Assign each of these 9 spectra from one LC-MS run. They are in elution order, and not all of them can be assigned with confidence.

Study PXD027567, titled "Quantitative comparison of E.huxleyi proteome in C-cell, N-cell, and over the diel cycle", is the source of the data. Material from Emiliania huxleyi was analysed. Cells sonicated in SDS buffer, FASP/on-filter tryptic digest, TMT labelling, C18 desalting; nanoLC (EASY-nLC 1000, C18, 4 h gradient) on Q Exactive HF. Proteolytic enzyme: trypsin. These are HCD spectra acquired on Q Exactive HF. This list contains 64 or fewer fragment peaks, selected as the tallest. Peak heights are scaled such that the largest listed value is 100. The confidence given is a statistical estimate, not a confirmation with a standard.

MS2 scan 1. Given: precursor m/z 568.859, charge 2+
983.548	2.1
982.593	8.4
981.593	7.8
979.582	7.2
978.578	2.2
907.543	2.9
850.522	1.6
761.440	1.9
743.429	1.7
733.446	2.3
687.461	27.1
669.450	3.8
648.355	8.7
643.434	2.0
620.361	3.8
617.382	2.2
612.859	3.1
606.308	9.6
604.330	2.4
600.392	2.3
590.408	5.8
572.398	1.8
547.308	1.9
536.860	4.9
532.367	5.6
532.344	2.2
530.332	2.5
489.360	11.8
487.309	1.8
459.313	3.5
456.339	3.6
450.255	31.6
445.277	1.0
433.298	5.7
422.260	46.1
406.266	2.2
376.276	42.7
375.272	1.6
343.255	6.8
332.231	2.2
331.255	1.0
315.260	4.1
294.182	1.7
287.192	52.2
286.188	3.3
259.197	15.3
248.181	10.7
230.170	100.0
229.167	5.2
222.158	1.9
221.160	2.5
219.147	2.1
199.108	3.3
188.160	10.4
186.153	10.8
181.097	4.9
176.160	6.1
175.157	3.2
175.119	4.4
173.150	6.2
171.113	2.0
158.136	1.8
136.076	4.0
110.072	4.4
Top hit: no reliable match

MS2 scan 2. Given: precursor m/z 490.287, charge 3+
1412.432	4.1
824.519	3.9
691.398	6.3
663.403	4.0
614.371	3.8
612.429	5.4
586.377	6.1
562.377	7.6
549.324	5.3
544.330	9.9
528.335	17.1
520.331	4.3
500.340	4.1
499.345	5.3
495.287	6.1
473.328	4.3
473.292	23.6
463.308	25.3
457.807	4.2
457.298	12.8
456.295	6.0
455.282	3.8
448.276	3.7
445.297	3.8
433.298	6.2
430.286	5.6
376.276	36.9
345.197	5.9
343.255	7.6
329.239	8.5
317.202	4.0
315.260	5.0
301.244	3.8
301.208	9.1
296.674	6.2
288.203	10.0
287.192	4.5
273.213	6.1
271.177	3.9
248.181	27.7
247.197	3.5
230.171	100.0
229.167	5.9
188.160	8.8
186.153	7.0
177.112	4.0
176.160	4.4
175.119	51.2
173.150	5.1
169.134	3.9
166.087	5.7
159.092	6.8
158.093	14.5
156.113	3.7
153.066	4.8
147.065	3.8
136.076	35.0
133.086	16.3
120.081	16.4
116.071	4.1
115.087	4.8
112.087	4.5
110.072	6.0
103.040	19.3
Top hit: [TMT6plex]-VGSLSSM[Oxidation]VSK[TMT6plex]
Match confidence: 85%
Other possibilities: none close
Mods: a TMT 6/10/11-plex tag on the N-terminus, oxidation on M7 and a TMT 6/10/11-plex tag on K10
Peak identities: {"376.276": "y1", "463.308": "y2", "562.377": "y3", "329.239": "b1", "473.292": "b3", "586.377": "b4", "691.398": "y4-H2O", "455.282": "b3-H2O", "301.244": "a1", "445.297": "a3", "230.171": "intact tag"}

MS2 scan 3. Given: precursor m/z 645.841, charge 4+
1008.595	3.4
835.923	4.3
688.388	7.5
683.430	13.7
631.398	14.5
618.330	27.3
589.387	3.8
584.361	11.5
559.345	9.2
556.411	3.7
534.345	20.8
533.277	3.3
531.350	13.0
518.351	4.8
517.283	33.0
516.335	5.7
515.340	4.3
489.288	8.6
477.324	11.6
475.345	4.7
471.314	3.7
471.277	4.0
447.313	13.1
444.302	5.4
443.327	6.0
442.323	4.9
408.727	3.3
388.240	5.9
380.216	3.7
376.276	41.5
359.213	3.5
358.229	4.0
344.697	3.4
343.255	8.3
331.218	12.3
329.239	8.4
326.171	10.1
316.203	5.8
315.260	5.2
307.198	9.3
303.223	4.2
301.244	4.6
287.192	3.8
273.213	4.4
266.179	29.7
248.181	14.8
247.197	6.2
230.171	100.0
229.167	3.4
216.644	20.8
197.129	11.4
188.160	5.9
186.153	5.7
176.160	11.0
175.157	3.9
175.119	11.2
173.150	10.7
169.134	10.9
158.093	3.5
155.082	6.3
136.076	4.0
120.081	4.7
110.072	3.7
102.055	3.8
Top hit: no confident match

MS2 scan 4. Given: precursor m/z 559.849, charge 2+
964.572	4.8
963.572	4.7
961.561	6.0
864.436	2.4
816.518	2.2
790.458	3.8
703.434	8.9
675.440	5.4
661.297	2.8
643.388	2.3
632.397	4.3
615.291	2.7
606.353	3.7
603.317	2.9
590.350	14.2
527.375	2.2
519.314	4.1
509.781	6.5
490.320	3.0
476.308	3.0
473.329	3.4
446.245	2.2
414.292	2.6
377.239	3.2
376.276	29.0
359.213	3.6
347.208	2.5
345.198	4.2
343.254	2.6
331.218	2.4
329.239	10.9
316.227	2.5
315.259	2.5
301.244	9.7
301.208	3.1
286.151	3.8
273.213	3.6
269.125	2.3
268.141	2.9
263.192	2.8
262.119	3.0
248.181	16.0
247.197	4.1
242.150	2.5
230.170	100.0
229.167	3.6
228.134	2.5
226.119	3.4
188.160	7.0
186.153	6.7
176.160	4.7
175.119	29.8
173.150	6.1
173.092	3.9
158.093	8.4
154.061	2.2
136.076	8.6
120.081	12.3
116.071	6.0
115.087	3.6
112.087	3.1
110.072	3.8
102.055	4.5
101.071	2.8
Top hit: [TMT6plex]-VFGGLLQR
Match confidence: 85%
Other possibilities: none close
Mods: a TMT 6/10/11-plex tag on the N-terminus
Peak identities: {"175.119": "y1", "643.388": "y6", "790.458": "y7", "329.239": "b1", "476.308": "b2", "590.350": "b4", "703.434": "b5", "816.518": "b6", "158.093": "y1-NH3", "286.151": "y2-NH3", "301.244": "a1", "675.440": "a5", "228.134": "int. GGL", "262.119": "int. FGG", "101.071": "immonium Q", "112.087": "immonium R-NH3", "120.081": "immonium F", "230.170": "intact tag"}

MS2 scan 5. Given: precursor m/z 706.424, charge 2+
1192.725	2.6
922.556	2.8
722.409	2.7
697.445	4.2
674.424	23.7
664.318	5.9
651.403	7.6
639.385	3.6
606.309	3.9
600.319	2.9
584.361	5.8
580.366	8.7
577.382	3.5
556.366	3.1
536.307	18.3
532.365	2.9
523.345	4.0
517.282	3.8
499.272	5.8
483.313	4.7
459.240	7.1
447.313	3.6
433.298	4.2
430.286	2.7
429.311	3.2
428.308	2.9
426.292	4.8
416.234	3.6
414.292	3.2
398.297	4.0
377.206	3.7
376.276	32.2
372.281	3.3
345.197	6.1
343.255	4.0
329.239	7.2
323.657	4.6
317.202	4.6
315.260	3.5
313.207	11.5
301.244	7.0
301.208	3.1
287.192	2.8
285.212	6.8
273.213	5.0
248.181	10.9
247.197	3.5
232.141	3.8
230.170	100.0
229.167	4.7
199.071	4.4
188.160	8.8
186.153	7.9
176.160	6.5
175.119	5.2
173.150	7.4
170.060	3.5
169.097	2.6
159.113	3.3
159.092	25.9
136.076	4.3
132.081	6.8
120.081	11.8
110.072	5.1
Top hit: [TMT6plex]-M[Oxidation]LGTLAGFK[TMT6plex]
Match confidence: 90%
Other possibilities: none close
Mods: a TMT 6/10/11-plex tag on the N-terminus, oxidation on M1 and a TMT 6/10/11-plex tag on K9
Peak identities: {"376.276": "y1", "523.345": "y2", "580.366": "y3", "651.403": "y4", "922.556": "y7", "377.206": "b1", "426.292": "b2-CH4SO", "483.313": "b3-CH4SO", "584.361": "b4-CH4SO", "697.445": "b5-CH4SO", "674.424": "parent-CH4SO²⁺", "120.081": "immonium F", "230.170": "intact tag"}

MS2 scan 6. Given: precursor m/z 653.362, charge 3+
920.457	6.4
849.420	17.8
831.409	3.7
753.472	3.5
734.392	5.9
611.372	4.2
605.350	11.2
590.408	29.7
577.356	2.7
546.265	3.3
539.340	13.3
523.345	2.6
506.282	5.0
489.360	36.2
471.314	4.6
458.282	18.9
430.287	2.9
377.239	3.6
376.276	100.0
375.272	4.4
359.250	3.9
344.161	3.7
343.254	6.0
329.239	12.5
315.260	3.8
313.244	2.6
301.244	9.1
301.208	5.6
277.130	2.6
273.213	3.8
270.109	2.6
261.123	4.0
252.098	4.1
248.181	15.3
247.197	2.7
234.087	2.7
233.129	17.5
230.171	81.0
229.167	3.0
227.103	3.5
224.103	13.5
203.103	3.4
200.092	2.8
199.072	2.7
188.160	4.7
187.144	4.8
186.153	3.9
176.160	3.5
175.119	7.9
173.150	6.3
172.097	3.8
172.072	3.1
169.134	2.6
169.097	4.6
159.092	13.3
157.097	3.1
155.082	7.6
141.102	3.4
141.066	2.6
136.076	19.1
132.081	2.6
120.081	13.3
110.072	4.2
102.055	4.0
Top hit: no confident match

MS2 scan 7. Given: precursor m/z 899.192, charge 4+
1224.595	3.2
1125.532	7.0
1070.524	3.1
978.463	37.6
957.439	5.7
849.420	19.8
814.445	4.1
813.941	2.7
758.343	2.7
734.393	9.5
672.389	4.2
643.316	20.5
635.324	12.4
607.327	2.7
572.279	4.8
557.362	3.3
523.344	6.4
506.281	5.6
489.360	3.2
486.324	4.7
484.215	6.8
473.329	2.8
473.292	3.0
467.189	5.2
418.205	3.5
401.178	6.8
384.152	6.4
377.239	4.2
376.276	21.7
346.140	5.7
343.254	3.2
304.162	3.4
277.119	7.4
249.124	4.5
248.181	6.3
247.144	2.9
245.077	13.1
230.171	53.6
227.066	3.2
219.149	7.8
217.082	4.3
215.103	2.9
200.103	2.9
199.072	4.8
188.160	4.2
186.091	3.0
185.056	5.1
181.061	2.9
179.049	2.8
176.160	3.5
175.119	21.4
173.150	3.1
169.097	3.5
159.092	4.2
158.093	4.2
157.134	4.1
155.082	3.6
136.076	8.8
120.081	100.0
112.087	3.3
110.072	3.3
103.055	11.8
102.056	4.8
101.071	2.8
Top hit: unidentified

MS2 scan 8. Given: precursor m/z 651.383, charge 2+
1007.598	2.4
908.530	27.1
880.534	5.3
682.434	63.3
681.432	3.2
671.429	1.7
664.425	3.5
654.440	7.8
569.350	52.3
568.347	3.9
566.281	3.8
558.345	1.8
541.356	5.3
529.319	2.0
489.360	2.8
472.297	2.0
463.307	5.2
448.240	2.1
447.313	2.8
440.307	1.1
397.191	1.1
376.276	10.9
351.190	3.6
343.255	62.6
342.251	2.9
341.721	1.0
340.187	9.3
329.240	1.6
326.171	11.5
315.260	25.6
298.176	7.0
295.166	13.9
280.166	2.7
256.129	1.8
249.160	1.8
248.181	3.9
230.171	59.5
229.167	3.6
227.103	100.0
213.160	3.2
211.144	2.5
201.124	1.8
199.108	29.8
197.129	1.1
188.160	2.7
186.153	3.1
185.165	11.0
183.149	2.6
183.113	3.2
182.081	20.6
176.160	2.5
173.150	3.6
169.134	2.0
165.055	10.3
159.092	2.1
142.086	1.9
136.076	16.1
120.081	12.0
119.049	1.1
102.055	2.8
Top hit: [TMT6plex]-IPELPEVLY
Match confidence: 95%
Other possibilities: none close
Mods: a TMT 6/10/11-plex tag on the N-terminus
Peak identities: {"182.081": "y1", "295.166": "y2", "343.255": "b1", "440.307": "b2", "569.350": "b3", "682.434": "b4", "908.530": "b6", "1007.598": "b7", "664.425": "b4-H2O", "315.260": "a1", "541.356": "a3", "654.440": "a4", "880.534": "a6", "183.149": "int. LP-CO", "185.165": "int. VL-CO", "199.108": "int. PE-CO", "211.144": "int. LP", "213.160": "int. VL", "227.103": "int. PE", "326.171": "int. PEV", "340.187": "int. PEL", "566.281": "int. PELPE", "102.055": "immonium E", "136.076": "immonium Y", "230.171": "intact tag"}

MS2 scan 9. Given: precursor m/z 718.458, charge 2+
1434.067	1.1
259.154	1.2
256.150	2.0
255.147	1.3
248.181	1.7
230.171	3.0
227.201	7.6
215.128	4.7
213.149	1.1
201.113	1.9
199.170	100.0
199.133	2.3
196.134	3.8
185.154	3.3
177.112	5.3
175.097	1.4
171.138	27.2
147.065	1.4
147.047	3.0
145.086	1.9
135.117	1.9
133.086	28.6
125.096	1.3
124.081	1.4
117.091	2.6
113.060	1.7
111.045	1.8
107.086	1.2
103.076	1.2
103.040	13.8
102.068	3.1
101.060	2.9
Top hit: no reliable match